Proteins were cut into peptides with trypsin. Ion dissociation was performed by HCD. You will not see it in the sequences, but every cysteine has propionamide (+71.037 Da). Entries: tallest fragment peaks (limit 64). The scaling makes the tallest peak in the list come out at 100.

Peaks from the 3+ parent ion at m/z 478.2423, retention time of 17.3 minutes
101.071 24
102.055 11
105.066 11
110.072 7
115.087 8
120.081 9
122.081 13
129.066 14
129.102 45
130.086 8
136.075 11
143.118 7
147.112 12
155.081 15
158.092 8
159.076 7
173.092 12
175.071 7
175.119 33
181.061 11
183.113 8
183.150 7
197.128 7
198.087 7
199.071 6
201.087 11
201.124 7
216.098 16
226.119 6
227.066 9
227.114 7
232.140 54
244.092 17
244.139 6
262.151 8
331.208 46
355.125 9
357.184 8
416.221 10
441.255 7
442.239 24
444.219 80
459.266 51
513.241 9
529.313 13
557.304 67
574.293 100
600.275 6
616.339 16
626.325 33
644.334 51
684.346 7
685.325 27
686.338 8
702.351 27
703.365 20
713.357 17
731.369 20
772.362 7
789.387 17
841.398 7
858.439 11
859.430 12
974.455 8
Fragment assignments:
  175.119 y1 +R
  232.140 y2 +G
  331.208 y3 +V
  459.266 y4 +Q
  574.293 y5 +D
  702.351 y6 +Q
  789.387 y7 +S
  244.139 b2 +SR
  158.092 b3++ +A
  444.219 b4 +E
  557.304 b5 +L
  644.334 b6 +S
  731.369 b7 +S
  859.430 b8 +Q
  974.455 b9 +D
  441.255 y4-H2O
  442.239 y4-NH3
  684.346 y6-H2O
  685.325 y6-NH3
  772.362 y7-NH3
  227.114 b2-NH3
  626.325 b6-H2O
  713.357 b7-H2O
  357.184 b7-H2O++
  616.339 a6
  173.092 internal-AE-CO
  175.071 internal-SS
  183.113 internal-LS-H2O
  198.087 internal-SQ-H2O
  201.087 internal-AE
  201.124 internal-LS
  216.098 internal-SQ
  244.092 internal-QD
  101.071 immonium Q
  102.055 immonium E
Candidates, best first: {"SRAELSSQDQVGR": "99%"}
Calculated mass: 1431.7066 Da
Precursor error: -1.1 ppm
Bond coverage: 11 of 12
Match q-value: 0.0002
Source protein: GrpE protein homolog (PANT1444_LOCUS14108, A0A7S0HRU9)
Location: 140-152
Measured neutral mass: 1431.705 Da